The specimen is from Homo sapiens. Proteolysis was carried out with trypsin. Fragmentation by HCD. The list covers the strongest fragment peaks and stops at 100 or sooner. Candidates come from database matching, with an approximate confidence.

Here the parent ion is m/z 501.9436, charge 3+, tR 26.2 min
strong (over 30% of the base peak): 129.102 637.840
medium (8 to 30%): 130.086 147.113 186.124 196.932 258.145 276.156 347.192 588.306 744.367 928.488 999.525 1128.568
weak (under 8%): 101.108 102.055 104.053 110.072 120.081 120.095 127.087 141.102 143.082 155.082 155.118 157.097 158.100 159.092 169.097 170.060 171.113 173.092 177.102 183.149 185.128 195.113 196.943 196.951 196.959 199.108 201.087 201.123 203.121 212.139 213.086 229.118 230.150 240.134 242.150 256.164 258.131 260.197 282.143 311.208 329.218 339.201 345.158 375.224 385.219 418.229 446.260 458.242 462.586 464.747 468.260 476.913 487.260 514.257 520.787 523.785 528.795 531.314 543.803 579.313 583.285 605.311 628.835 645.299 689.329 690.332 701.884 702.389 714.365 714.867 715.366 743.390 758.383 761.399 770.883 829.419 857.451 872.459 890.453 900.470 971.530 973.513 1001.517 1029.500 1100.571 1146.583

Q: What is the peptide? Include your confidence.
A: TKVERFPDLAAEK
Posterior probability: 99%

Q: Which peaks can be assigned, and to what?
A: 147.113 is y1 +K | 276.156 is y2 +E | 347.192 is y3 +A | 418.229 is y4 +A | 531.314 is y5 +L | 743.390 is y7 +PD | 523.785 is y9^2 +RF | 588.306 is y10^2 +E | 637.840 is y11^2 +V | 701.884 is y12^2 +K | 468.260 is y12^3 | 230.150 is b2 +TK | 329.218 is b3 +V | 973.513 is b8 | 487.260 is b8^2 | 543.803 is b9^2 +L | 579.313 is b10^2 +A | 129.102 is y1-H2O | 130.086 is y1-NH3 | 258.145 is y2-H2O | 872.459 is y8-H2O | 628.835 is y11-H2O^2 | 212.139 is b2-H2O | 311.208 is b3-H2O | 256.164 is internal LAA | 385.219 is internal VER | 101.108 is K immonium | 102.055 is E immonium | 120.081 is F immonium